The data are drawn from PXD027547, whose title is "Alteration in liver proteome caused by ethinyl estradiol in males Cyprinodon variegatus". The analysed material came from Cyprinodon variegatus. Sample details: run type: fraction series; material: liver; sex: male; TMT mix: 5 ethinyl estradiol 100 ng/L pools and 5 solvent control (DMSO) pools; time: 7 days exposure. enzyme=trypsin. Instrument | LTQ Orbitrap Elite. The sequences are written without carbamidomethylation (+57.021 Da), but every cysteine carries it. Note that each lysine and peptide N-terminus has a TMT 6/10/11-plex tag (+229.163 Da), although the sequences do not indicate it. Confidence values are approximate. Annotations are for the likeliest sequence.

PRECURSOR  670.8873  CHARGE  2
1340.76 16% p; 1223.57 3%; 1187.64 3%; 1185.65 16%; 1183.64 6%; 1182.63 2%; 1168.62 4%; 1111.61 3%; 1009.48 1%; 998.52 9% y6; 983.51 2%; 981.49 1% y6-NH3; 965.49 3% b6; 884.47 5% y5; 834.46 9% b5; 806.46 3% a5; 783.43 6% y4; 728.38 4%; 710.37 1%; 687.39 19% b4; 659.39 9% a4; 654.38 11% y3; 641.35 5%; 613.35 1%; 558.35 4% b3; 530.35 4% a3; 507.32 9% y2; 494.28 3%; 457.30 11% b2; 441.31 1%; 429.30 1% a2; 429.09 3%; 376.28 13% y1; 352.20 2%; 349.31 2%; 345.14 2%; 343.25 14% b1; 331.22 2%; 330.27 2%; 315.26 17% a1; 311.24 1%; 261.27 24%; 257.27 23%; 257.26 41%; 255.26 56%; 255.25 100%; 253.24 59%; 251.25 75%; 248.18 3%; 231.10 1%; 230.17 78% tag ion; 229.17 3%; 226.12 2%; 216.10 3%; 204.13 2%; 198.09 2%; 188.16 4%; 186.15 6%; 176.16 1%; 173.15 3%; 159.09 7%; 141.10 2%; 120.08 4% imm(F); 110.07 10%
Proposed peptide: INTEFMK - very high, 99%
Chemical formula: C55[13C]8H103N11[15N]2O16S; Theoretical neutral mass: 1339.7576 Da; Error: +1.9 ppm; Explained intensity: 33%; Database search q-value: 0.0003; Protein: Tripeptidyl-peptidase 1 (A0A3Q2CT23); Species: Cyprinodon variegatus; Neutral mass: 1339.760 Da